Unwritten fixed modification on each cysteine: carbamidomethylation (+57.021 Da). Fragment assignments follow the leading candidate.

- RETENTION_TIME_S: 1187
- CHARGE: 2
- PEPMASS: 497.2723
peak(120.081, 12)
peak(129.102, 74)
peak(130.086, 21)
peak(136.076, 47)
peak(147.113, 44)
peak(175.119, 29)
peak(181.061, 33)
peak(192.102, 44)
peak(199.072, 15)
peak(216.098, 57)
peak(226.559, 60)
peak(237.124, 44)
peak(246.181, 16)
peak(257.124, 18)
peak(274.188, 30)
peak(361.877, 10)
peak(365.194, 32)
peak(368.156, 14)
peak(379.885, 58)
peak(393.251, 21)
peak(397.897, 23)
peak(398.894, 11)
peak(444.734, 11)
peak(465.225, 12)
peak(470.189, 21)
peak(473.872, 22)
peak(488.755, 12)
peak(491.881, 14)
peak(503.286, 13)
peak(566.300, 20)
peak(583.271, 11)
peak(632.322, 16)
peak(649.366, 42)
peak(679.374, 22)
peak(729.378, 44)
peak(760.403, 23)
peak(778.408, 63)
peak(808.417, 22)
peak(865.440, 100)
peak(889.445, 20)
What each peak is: 136.076 [imm. Y], 175.119 [y1+], 274.188 [y2+], 488.755 [precursor-NH3++], 566.300 [y4+], 679.374 [y5+], 808.417 [y6+], 865.440 [y7+]
Possible sequences: {"KGELYEVR": "confident"}
Mass error: +1.0 ppm | Cleavages seen: 6 of 7 | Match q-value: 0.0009 | From protein: Glucose-methanol-choline oxidoreductase N-terminal domain-containing protein (FOMPIDRAFT_158549, S8ER84) | Position in protein: 213-220 | Residues whose order the peaks leave open: Y5-E6

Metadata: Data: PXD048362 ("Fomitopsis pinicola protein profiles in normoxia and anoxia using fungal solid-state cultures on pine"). Species: Fomitopsis pinicola. Proteolytic enzyme: trypsin. The instrument used was Orbitrap Exploris 480.